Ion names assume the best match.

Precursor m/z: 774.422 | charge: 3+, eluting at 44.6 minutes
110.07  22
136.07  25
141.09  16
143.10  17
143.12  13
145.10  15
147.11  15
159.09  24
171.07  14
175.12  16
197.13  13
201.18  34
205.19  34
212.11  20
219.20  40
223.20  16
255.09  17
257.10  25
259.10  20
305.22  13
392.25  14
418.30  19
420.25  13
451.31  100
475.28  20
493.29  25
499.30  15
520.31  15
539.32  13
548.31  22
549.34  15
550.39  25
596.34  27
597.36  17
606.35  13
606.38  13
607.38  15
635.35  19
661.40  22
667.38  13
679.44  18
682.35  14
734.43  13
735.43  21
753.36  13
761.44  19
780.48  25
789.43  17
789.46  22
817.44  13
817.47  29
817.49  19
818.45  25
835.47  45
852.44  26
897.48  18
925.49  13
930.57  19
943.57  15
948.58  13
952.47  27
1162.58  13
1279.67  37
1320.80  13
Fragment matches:
451.31 → y1
550.39 → y2
679.44 → y3
780.48 → y4
392.25 → b1
493.29 → b2
606.38 → b3
734.43 → b4
835.47 → b5
948.58 → b6
1279.67 → b9
475.28 → b2-H2O
817.47 → b5-H2O
818.45 → b5-NH3
930.57 → b6-H2O
136.07 → imm Y
Interpretation: (+304.21)-STLQTLESDVYTEVK(+304.21) (prob. 0.99)
Formula: C88[13C]14H169N23[15N]2O35
Bond coverage: 11 of 14
From protein: Cytoskeleton associated protein 4 (CKAP4, A0ABI7ZVG0)
Location: 297-311
Observed mass: 2320.244 Da

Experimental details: Sample: Felis catus. Digestion enzyme: trypsin. Tandem mass spectra were obtained on TripleTOF 5600.